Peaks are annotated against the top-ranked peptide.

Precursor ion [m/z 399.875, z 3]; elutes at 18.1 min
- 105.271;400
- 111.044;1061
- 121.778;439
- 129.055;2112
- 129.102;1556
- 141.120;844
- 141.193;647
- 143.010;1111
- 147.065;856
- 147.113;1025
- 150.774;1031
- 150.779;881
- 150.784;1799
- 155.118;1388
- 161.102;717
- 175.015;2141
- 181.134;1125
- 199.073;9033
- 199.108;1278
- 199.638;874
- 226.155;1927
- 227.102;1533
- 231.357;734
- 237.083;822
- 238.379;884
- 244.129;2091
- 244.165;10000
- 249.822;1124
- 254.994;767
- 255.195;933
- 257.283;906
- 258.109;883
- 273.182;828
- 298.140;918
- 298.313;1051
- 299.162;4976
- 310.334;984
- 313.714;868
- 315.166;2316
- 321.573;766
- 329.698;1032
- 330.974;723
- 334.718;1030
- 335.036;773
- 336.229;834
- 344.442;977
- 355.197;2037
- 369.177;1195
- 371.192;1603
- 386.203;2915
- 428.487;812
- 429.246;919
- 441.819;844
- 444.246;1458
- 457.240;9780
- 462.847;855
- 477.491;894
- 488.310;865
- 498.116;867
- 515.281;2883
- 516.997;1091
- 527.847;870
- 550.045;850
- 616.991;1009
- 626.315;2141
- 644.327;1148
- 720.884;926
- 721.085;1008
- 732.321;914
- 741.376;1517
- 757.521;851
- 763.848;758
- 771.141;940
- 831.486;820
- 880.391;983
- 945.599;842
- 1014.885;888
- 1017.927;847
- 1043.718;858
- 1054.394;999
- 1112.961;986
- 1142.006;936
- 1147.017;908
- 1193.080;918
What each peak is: 244.165 = y(2), 457.240 = b(5), 386.203 = b(4), 515.281 = y(5), 315.166 = b(3), 626.315 = y(6)-H2O, 244.129 = b(2), 355.197 = y(3)-H2O, 226.155 = y(2)-H2O, 371.192 = y(7)^2, 129.102 = y(1)-H2O, 227.102 = b(2)-NH3, 741.376 = y(7), 444.246 = y(4), 369.177 = b(4)-NH3, 644.327 = y(6), 147.113 = y(1), 429.246 = a(5), 298.140 = b(3)-NH3, 258.109 = DAA internal
Peptide: KDAAAPEAAEPK
Chance of being right: 0.99
Alternative assignments: -
Mods: none
Elemental formula: C51H84N14O19
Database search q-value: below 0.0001
Neutral mass: 1196.603 Da

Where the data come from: The sample under study is from Chlamydomonas reinhardtii. Sample details: material: soluble secretome of mating gametes; extract: SDS-PAGE gel slice, tryptic digest. Proteolysis: trypsin. Data acquired on Orbitrap Fusion.